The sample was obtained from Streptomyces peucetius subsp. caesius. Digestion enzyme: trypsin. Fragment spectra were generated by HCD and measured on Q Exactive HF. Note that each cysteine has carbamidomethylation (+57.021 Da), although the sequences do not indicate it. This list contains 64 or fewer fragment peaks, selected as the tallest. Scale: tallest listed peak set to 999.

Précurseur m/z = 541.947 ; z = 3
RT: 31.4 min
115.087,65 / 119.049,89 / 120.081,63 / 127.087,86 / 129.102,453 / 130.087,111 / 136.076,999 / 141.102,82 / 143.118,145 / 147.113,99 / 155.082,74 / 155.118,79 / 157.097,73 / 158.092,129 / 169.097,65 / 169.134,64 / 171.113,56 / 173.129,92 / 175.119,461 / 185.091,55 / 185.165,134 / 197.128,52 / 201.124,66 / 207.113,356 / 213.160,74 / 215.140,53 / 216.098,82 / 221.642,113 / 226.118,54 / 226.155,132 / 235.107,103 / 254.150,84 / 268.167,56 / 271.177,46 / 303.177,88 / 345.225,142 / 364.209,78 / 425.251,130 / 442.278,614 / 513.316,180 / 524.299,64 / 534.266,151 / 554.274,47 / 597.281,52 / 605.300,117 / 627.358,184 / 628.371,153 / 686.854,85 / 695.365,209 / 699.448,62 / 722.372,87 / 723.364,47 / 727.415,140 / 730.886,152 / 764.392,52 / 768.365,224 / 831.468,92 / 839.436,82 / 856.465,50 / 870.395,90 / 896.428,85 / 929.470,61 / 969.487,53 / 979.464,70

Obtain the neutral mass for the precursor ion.
1622.819 Da, where the mass equals 3 times (m/z − 1.00728).

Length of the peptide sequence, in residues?
14 residues in total.

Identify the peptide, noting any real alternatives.
YAYRVDQTNAPGLR (prob. 99%)

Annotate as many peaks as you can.
imm Y 136.08
y4 442.28
y1 175.12
a2 207.11
b6 768.37
y12++ 695.37
y6 627.36
y5 513.32
y13++ 730.89
internal-YRVD 534.27
internal-GL-CO 143.12
y3 345.23
y4-NH3 425.25
y1-NH3 158.09
y4++ 221.64
b2 235.11
y13-NH3++ 722.37
internal-PG-CO 127.09
y12-NH3++ 686.85
b7 896.43
internal-AP-CO 141.10
y8-NH3 839.44
internal-TN 216.10
internal-PG 155.08
b8-H2O 979.46
internal-AP 169.10
internal-GL 171.11
internal-PGL 268.17
internal-APG 226.12
y8 856.47
b4 554.27
y2-NH3 271.18

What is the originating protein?
SRPBCC family protein (OGH68_04090, A0ABY6I4A6), residues 86 to 99.

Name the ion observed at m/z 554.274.
That peak, m/z 554.274, is b4: the first 4 residues (YAYR), charge 1+.

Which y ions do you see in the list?
y1, y3, y4, y5, y6, y8, y12 and y13.

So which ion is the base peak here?
m/z 136.076, ion imm Y, the immonium ion of tyrosine.